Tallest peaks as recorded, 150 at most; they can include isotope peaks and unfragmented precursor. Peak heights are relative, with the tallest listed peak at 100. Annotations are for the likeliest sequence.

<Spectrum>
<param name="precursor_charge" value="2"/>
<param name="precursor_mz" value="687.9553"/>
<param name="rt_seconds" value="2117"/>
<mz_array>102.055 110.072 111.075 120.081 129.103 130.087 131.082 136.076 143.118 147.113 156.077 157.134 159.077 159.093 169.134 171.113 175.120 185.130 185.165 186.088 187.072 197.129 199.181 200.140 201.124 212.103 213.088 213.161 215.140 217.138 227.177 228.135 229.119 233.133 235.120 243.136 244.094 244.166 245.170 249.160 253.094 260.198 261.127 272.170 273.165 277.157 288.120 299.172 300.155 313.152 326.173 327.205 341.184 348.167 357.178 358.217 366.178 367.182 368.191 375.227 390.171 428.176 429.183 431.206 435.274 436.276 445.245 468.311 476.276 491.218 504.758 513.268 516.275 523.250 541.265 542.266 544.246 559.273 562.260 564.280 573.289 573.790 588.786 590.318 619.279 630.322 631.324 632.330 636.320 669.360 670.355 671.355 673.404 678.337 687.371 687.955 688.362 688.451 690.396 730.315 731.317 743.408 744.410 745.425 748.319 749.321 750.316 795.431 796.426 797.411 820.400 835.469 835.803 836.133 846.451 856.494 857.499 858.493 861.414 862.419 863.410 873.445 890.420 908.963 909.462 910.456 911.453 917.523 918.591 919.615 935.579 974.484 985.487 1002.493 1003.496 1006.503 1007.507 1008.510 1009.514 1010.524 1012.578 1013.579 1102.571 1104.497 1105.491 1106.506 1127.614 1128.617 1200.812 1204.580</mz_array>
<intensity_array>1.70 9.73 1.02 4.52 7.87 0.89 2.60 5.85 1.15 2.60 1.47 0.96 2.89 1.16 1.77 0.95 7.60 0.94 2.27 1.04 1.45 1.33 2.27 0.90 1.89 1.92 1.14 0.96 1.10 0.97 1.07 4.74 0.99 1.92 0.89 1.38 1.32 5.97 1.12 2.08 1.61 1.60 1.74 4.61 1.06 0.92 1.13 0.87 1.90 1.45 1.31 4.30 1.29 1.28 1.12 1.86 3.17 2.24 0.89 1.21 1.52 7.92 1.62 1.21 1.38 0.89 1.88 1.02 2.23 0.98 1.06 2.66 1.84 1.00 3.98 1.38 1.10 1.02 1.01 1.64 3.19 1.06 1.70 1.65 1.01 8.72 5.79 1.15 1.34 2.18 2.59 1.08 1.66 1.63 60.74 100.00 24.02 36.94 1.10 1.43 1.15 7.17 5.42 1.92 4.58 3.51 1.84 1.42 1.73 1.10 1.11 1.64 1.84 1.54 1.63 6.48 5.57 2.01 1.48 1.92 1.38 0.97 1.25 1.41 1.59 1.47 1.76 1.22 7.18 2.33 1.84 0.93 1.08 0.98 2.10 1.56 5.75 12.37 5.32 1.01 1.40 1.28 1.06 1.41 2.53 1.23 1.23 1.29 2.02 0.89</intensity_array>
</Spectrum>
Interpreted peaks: 687.955 is prec^2 | 688.451 is prec^2 isotope | 175.120 is y1 | 918.591 is y8-NH3 | 228.135 is b2 | 327.205 is b3 | 919.615 is b8 | 468.311 is y8^2 | 200.140 is a2
Proposed peptide: LNVIPLRLPALR
Certainty: 90%
Molecular formula: C64H115N19O14; Explained intensity: 30%; Bonds covered: 5 of 11; Protein: Transcriptional regulatory protein (DVU_1063, Q72D66); Protein positions: 307-318; Order not fixed by the main ion series: L1-N2, P5-L8, P9-L11
Likely also present: M[Oxidation]LETAGEIADGVLINASNPK, charge 3, m/z 687.02; its peaks: 147.113 is y1 | 244.166 is y2 | 261.127 is b2 | 390.171 is b3 | 491.218 is b4 | 516.275 is y5 | 619.279 is b6 | 630.322 is y6 | 743.408 is y7 | 748.319 is b7 | 856.494 is y8 | 1012.578 is y10

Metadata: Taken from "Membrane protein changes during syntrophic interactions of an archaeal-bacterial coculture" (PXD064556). The study's record names Nitratidesulfovibrio vulgaris str. Hildenborough and Methanococcus maripaludis S2. Sample details: material: whole cells; medium: CCMA medium, anaerobic, 37 °C; time: stationary phase. Digestion protease: trypsin. The fragmentation method was HCD, and the measurements were made on Orbitrap Exploris 480.